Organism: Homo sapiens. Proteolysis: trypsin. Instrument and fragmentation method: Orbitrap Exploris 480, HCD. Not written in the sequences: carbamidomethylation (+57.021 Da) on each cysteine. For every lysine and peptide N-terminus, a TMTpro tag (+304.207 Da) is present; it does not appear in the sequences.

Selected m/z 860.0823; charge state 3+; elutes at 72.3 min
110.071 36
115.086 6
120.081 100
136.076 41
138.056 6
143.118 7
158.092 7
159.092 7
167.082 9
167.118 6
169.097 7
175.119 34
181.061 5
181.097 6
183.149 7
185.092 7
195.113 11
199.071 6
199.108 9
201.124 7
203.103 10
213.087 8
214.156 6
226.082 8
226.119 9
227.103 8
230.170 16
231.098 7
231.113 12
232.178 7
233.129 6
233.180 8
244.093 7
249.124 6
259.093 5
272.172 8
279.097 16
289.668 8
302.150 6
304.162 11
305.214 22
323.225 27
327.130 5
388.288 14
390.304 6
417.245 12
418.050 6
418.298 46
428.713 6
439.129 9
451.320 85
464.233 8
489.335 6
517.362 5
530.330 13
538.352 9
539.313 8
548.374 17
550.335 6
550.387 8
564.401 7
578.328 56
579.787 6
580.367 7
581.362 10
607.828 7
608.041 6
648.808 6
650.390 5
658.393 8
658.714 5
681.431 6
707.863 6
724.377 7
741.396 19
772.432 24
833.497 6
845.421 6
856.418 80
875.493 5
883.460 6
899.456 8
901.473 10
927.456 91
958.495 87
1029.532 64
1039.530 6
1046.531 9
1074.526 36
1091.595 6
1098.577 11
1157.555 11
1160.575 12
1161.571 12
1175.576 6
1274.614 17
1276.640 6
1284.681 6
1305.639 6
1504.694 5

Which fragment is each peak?
175.119 (y1), 304.162 (y2), 417.245 (y3), 530.330 (y4), 658.393 (y5), 772.432 (y6), 901.473 (y7), 958.495 (y8), 1029.532 (y9), 1160.575 (y10), 1274.614 (y11), 1504.694 (y13), 418.298 (b1), 578.328 (b2), 741.396 (b3), 856.418 (b4), 927.456 (b5), 1074.526 (b6), 1175.576 (b7), 158.092 (y1-NH3), 883.460 (y7-H2O), 1157.555 (b7-H2O), 390.304 (a1), 550.335 (a2), 899.456 (a5), 1046.531 (a6), 203.103 (int. TE-CO), 213.087 (int. TE-H2O), 226.082 (int. EN-H2O), 231.098 (int. TE), 231.113 (int. FT-H2O), 244.093 (int. EN), 249.124 (int. FT), 279.097 (int. YD), 439.129 (int. CYD), 120.081 (imm(F)), 136.076 (imm(Y)), 305.214 (tag ion), 1161.571 (y10 13C)

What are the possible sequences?
LCYDAFTENMAGENQLLER [99%]

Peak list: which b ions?
b1, b2, b3, b4, b5, b6 and b7.

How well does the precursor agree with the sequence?
Theoretical m/z = 860.0794, thus error = +3.4 ppm.

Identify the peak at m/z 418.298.
m/z 418.298 represents b1, namely the first residue (L), charge 1+.

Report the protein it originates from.
DNA-dependent protein kinase catalytic subunit (PRKDC, P78527), residues 1918 to 1936.